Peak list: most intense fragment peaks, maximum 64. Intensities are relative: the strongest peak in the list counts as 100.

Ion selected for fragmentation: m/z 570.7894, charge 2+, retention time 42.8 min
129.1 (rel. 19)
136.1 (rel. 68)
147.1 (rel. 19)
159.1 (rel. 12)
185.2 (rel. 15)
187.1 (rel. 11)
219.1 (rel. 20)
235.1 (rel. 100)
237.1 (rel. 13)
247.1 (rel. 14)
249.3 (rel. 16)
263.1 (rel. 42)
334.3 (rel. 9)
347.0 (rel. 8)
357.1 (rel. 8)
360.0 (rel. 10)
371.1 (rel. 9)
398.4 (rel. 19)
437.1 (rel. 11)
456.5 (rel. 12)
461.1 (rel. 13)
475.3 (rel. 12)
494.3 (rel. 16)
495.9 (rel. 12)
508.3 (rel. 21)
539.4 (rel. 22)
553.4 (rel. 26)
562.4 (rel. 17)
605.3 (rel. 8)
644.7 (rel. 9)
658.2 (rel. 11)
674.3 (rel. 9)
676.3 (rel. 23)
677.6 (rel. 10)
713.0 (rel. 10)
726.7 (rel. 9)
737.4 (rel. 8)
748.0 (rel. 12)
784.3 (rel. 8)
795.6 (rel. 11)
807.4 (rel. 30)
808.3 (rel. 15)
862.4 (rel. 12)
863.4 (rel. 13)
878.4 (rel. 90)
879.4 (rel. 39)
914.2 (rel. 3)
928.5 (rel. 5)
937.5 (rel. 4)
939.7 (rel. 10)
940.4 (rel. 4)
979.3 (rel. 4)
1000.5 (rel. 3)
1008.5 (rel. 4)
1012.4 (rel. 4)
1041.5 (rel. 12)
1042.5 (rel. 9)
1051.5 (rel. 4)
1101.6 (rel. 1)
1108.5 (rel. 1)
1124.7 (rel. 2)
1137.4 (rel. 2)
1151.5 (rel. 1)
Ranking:
  VYAMNSAGLSK [99%]
Modifications: none; Molecular formula: C49H81N13O16S; Precursor error: -0.2 ppm; Intensity explained: 51%; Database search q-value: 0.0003; From protein: Titin isoform X1 (ttn.1, A0AC58GHJ4); Location: 23257-23267; Organism: Danio rerio; Neutral mass: 1139.564 Da
Peak identities:
129.1 (rel. 19) = y1-H2O
136.1 (rel. 68) = Imm-Y
147.1 (rel. 19) = y1
159.1 (rel. 12) = none
185.2 (rel. 15) = none
187.1 (rel. 11) = none
219.1 (rel. 20) = none
235.1 (rel. 100) = a2
237.1 (rel. 13) = none
247.1 (rel. 14) = none
249.3 (rel. 16) = none
263.1 (rel. 42) = b2
334.3 (rel. 9) = b3
347.0 (rel. 8) = none
357.1 (rel. 8) = none
360.0 (rel. 10) = none
371.1 (rel. 9) = none
398.4 (rel. 19) = none
437.1 (rel. 11) = none
456.5 (rel. 12) = none
461.1 (rel. 13) = none
475.3 (rel. 12) = y5
494.3 (rel. 16) = none
495.9 (rel. 12) = none
508.3 (rel. 21) = none
539.4 (rel. 22) = none
553.4 (rel. 26) = none
562.4 (rel. 17) = none
605.3 (rel. 8) = none
644.7 (rel. 9) = none
658.2 (rel. 11) = none
674.3 (rel. 9) = none
676.3 (rel. 23) = y7
677.6 (rel. 10) = none
713.0 (rel. 10) = none
726.7 (rel. 9) = none
737.4 (rel. 8) = b7
748.0 (rel. 12) = none
784.3 (rel. 8) = none
795.6 (rel. 11) = none
807.4 (rel. 30) = y8
808.3 (rel. 15) = y8 M+1
862.4 (rel. 12) = none
863.4 (rel. 13) = none
878.4 (rel. 90) = y9
879.4 (rel. 39) = y9 M+1
914.2 (rel. 3) = none
928.5 (rel. 5) = none
937.5 (rel. 4) = none
939.7 (rel. 10) = none
940.4 (rel. 4) = none
979.3 (rel. 4) = none
1000.5 (rel. 3) = none
1008.5 (rel. 4) = none
1012.4 (rel. 4) = none
1041.5 (rel. 12) = y10
1042.5 (rel. 9) = y10 M+1
1051.5 (rel. 4) = none
1101.6 (rel. 1) = none
1108.5 (rel. 1) = none
1124.7 (rel. 2) = none
1137.4 (rel. 2) = none
1151.5 (rel. 1) = none

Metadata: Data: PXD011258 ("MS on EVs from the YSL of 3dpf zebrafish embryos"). The sample under study is from Danio rerio. Digest: trypsin. The fragmentation method was HCD, and the measurements were made on LTQ Orbitrap. Fragment masses are of low resolution, good to about 0.5 m/z.